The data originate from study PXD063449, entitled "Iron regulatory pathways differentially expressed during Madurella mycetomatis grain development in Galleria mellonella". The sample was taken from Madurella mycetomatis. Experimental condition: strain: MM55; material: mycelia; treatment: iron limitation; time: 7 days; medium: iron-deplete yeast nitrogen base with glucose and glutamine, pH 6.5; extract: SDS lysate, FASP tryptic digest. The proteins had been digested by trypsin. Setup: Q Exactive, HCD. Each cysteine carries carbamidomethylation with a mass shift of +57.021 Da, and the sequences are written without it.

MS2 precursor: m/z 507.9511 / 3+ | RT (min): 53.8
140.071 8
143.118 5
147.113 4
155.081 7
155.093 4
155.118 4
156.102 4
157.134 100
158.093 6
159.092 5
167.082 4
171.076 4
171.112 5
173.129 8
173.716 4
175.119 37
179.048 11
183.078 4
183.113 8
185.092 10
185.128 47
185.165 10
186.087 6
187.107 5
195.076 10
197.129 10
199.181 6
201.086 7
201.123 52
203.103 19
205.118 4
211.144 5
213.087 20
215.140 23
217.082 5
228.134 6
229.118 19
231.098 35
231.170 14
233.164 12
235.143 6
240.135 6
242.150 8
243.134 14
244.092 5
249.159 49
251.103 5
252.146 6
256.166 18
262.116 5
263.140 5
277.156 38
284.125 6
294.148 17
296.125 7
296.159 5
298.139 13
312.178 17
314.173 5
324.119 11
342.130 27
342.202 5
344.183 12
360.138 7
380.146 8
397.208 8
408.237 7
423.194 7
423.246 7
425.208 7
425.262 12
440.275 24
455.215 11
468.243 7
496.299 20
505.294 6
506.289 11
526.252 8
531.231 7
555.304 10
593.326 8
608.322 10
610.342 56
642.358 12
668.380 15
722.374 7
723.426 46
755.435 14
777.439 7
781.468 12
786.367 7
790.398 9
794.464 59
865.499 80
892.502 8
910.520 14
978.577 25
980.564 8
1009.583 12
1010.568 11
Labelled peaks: 157.134 -> a2 | 158.093 -> y1-NH3 | 175.119 -> y1 | 185.128 -> b2 | 256.166 -> int LAA | 296.159 -> b3-H2O | 312.178 -> y2 | 314.173 -> b3 | 342.130 -> int ETE-H2O | 344.183 -> int LET | 360.138 -> int ETE | 397.208 -> b4-H2O | 408.237 -> y3-NH3 | 425.262 -> y3 | 496.299 -> y4 | 526.252 -> b5-H2O | 610.342 -> y5 | 723.426 -> y6 | 777.439 -> y7-NH3 | 794.464 -> y7 | 865.499 -> y8 | 978.577 -> y9
Candidate peptides:
1. ALETELAALNALHR (confidence 99%)
Modified residues: none; Elemental formula: C66H112N20O21; Mass error: +0.2 ppm; Cleavages seen: 11 of 13; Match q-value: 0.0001; From protein: Translocation protein sec72 (MMYC01_201764, A0A175WEX1); Protein positions: 30-43; Observed mass: 1520.831 Da